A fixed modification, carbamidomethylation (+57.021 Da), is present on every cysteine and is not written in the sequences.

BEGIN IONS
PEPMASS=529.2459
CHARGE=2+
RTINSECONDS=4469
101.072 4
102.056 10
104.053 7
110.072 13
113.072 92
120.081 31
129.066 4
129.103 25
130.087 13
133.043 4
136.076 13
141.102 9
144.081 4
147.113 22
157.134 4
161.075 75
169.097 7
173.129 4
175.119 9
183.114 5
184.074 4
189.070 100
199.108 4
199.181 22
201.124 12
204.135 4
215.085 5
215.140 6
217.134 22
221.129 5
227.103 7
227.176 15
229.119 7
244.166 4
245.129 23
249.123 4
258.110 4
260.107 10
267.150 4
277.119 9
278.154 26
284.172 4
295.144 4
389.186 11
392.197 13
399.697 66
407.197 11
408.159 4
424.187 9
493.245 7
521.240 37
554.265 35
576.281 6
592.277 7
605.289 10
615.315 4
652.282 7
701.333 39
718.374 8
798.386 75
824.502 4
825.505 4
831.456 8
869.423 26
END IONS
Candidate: GMAPFFEMK (0.99)
PTMs: none
Formula: C49H72N10O12S2
Monoisotopic mass: 1056.4773 Da
Mass error: -0.0 ppm
Bond coverage: 7 of 8
Source protein: Palladin (PALLD, Q8WX93)
Residues: 998-1006
Order not shown by the fragments: G1-M2
Identified fragments:
- 189.07: b2
- 798.39: y6
- 161.08: a2
- 399.70: y6^2
- 701.33: y5
- 521.24: internal PFFE
- 554.27: y4
- 120.08: imm(F)
- 869.42: y7
- 278.15: y2
- 129.10: y1-H2O
- 245.13: internal PF
- 217.13: internal PF-CO
- 147.11: y1
- 392.20: internal PFF
- 130.09: y1-NH3
- 389.19: y3-H2O
- 407.20: y3
- 260.11: b3
- 102.06: imm(E)
- 141.10: internal AP-CO
- 424.19: internal FFE
- 277.12: internal FE
- 652.28: internal PFFEM
- 104.05: imm(M)
- 169.10: internal AP
- 295.14: internal FF
- 267.15: internal FF-CO
- 408.16: internal FEM
- 249.12: internal FE-CO

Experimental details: Derived from Homo sapiens. Sample conditions: material: bladder tissue; method: LC-MS/MS, Q Exactive HF. Ions fragmented via HCD.